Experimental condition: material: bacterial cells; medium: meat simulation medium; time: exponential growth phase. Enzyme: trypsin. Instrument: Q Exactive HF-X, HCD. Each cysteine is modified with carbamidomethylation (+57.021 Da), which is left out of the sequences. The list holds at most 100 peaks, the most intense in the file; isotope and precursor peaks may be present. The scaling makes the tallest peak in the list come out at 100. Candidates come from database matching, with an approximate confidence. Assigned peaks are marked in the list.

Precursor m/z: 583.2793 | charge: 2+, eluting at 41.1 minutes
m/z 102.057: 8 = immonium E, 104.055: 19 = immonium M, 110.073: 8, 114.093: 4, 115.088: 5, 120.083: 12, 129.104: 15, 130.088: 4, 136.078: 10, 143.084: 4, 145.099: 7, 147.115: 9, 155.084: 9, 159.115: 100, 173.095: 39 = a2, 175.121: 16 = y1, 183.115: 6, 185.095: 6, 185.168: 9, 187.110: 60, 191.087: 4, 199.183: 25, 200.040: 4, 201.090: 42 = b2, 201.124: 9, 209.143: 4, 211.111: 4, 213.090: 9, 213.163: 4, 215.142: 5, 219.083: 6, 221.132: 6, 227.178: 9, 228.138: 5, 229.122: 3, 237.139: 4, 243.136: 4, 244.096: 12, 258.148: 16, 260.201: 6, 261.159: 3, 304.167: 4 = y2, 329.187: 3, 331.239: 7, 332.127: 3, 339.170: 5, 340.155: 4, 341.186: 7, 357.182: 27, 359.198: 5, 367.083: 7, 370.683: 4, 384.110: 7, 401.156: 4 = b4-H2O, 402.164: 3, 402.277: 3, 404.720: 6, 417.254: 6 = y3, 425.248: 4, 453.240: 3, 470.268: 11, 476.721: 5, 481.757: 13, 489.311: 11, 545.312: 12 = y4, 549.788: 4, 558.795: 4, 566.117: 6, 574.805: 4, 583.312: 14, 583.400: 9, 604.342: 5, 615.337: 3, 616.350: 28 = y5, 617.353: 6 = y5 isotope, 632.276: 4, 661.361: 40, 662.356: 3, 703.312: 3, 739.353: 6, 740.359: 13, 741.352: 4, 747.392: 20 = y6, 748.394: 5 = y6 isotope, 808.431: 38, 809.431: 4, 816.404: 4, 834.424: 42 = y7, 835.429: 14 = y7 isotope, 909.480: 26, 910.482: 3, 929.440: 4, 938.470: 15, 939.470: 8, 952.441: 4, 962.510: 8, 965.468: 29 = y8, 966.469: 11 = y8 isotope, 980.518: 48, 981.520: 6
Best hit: AEMSMAQLER, very strong
Modifications: none
Chemical formula: C46H80N14O17S2
Monoisotopic mass: 1164.5267 Da
Backbone bonds with an ion: 8 of 9
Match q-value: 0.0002
Measured neutral mass: 1164.544 Da
Another precursor seems to contribute: SVATFGDSAALK (2+, m/z 583.82): y1 = 147.115 | b2 = 187.110 | b3 = 258.148 | y2 = 260.201 | y3 = 331.239 | b4 = 359.198 | y4 = 402.277 | y5 = 489.311 | y6 = 604.342 | y7 = 661.361 | y8 = 808.431 | y9 = 909.480 | y10 = 980.518